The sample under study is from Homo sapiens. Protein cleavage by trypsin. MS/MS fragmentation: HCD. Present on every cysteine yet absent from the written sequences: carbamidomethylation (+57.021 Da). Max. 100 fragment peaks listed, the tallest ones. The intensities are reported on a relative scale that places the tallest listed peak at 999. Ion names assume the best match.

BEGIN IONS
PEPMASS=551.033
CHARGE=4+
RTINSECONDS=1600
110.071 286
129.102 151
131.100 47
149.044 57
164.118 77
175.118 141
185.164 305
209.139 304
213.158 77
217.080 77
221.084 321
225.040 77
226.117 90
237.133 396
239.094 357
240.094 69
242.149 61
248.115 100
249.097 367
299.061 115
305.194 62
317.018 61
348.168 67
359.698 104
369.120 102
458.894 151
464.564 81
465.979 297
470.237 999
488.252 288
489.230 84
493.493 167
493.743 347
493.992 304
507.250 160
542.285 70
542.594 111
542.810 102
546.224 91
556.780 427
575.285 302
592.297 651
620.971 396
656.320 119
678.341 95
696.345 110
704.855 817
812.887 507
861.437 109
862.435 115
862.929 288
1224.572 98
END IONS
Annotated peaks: immonium H (110.071), y1+ (175.118), a2+ (185.164), HV-CO internal (209.139), b2+ (213.158), SE internal (217.080), PQ internal (226.117), HV internal (237.133), LQ internal (242.149), y7++ (359.698), y17++++ (465.979), y13+++ (470.237), y9++ (488.252), y10++ (556.780), y16+++ (575.285), y11++ (592.297), y17+++ (620.971), y12++ (656.320), y13-NH3++ (696.345), y13++ (704.855), y15++ (812.887), y16++ (862.435)
Leading candidate: VLQHVSEPQAHQESTRGAAR (0.99)
PTMs: none | Theoretical neutral mass: 2200.1097 Da | Intensity explained: 62% | Protein match: Sperm acrosome-associated protein 9 (SPACA9, Q96E40) | Organism: Homo sapiens | Observed mass: 2200.103 Da | Residues the ladder does not order: V1-L2, S6-E7, Q12-E13, S14-A19